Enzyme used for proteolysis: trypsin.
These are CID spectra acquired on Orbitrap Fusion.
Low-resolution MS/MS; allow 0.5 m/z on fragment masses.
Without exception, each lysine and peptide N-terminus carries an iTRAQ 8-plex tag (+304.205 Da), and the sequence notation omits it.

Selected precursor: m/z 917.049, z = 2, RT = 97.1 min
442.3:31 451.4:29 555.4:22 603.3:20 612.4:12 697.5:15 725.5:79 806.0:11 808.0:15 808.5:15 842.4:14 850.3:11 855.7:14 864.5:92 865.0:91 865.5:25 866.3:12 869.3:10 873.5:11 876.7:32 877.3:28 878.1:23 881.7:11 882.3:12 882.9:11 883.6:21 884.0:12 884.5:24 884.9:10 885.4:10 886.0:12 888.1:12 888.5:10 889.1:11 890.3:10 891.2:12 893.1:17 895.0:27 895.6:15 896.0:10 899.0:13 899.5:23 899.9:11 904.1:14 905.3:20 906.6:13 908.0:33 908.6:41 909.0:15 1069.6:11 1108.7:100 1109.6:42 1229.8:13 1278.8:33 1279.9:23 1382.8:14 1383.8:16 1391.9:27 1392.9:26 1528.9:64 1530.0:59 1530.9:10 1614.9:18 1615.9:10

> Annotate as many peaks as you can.
451.4,y1 +K
1108.7,y7
1278.8,y9 +GL
1391.9,y10 +L
442.3,b1 +H
555.4,b2 +L
612.4,b3 +G
725.5,b4 +L
1382.8,b10
895.6,y5-NH3
697.5,a4
908.0,prec-H2O++
1109.6,y7 13C
1279.9,y9 13C
1392.9,y10 13C

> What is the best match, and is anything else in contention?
{"HLGLPVFNTVK": "fairly confident"}

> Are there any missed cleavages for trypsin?
None present.

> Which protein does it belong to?
Succinate--CoA ligase [ADP/GDP-forming] subunit alpha, mitochondrial (Suclg1, P13086), residues 95 to 105.

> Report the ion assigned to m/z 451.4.
What appears at m/z 451.4 is y1, namely the last residue (K), charge 1+.

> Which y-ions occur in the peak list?
y1, y7, y9 and y10.